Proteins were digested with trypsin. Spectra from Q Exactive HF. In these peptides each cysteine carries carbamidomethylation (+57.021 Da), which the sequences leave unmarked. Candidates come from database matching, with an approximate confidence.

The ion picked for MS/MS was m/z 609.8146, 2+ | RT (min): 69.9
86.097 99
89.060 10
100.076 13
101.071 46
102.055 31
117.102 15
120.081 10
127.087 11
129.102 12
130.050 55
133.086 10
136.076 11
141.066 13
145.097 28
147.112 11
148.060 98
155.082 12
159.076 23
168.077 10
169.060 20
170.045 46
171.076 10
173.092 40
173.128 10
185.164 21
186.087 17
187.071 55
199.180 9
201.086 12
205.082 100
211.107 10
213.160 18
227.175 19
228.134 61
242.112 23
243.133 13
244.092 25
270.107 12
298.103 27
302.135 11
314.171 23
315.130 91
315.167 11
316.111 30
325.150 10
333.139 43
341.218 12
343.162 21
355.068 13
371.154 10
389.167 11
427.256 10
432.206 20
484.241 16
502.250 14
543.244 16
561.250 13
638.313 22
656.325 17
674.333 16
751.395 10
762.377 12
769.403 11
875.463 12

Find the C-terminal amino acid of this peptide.
Glutamate, written E.

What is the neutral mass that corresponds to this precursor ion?
1217.615 Da, the result of (m/z minus 1.00728) times 2.

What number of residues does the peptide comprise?
Peptide length = 12 residues.

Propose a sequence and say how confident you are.
ATSTAELLVQGE
Estimated confidence: almost certain

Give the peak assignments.
ion	m/z
y1+	148.060
y2+	205.082
y3+	333.139
b2+	173.092
b5+	432.206
b6+	561.250
b7+	674.333
y1-H2O+	130.050
y2-H2O+	187.071
y3-H2O+	315.130
y3-NH3+	316.111
b2-H2O+	155.082
b3-H2O+	242.112
b4-H2O+	343.162
b6-H2O+	543.244
b7-H2O+	656.325
b8-H2O+	769.403
a2+	145.097
internal LV-CO	185.164
internal QG	186.087
internal LL-CO	199.180
internal AE	201.086
internal LV	213.160
internal LL	227.175
internal VQ	228.134
internal EL	243.133
internal TAE	302.135
internal AEL	314.171
internal LVQ	341.218
internal STAE	389.167
internal AELL	427.256
immonium L/I	86.097
immonium Q	101.071
immonium E	102.055

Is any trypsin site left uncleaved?
No site was missed.

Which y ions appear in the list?
y1, y2 and y3.

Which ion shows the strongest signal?
m/z 205.082 is due to y2+, that is, the last 2 residues (GE), charge 1+.

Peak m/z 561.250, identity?
The ion b6+ gives the peak at m/z 561.250; it corresponds to the first 6 residues (ATSTAE), charge 1+.